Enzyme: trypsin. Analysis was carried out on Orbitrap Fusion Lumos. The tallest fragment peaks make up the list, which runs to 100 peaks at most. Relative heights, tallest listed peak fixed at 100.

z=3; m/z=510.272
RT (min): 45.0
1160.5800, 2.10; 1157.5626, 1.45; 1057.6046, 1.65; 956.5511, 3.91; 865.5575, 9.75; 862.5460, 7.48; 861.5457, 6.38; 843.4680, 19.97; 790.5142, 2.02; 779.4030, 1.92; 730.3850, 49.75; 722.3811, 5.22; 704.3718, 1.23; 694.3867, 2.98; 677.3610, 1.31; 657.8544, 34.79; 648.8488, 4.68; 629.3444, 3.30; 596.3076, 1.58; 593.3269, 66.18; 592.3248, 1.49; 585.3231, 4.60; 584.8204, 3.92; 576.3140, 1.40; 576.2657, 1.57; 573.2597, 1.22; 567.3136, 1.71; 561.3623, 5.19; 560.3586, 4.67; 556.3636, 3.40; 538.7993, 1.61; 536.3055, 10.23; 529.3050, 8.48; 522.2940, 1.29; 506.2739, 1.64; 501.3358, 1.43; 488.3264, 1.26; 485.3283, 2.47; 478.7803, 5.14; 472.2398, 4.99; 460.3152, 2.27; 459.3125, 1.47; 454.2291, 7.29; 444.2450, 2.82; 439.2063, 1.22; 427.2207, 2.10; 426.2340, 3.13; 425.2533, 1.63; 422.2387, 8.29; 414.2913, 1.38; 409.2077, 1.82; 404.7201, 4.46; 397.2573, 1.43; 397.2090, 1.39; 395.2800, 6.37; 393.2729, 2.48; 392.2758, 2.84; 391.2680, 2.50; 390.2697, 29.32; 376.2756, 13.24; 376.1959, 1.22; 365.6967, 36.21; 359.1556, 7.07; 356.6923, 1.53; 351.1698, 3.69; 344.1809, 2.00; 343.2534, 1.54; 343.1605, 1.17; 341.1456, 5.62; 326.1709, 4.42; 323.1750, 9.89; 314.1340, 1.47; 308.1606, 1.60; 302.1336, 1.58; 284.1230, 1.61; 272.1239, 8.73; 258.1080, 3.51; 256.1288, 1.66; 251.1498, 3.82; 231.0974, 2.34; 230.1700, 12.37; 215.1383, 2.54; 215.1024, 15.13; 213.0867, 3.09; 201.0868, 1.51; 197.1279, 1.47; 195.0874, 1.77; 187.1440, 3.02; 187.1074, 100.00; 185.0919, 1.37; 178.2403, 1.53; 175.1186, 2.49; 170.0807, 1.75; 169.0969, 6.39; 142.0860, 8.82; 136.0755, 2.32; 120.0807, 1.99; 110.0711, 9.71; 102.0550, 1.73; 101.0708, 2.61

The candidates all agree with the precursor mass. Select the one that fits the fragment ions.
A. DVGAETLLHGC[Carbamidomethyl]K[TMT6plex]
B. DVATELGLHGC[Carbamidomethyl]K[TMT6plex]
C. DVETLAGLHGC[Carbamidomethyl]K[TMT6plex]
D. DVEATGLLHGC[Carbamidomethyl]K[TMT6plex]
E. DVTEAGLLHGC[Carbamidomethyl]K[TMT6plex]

A.

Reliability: 0.99
Identified fragments: 102.0550 imm(E), 110.0711 imm(H), 187.1074 a2, 187.1440 internal TL-CO, 195.0874 internal HG, 197.1279 internal TL-H2O, 201.0868 internal AE, 213.0867 internal ET-H2O, 215.1024 b2, 215.1383 internal TL, 230.1700 tag ion, 231.0974 internal ET, 251.1498 internal LH, 258.1080 internal GAE, 272.1239 b3, 284.1230 internal AET-H2O, 302.1336 internal AET, 326.1709 internal ETL-H2O, 343.1605 b4, 344.1809 internal ETL, 359.1556 internal GAET, 365.6967 y4(2+), 376.2756 y1, 422.2387 y5(2+), 478.7803 y6(2+), 529.3050 y7(2+), 536.3055 y2, 584.8204 y8-H2O(2+), 585.3231 y8-H2O(2+) M+1, 593.3269 y3, 629.3444 y9(2+), 648.8488 y10-H2O(2+), 657.8544 y10(2+), 730.3850 y4, 843.4680 y5, 956.5511 y6, 1057.6046 y7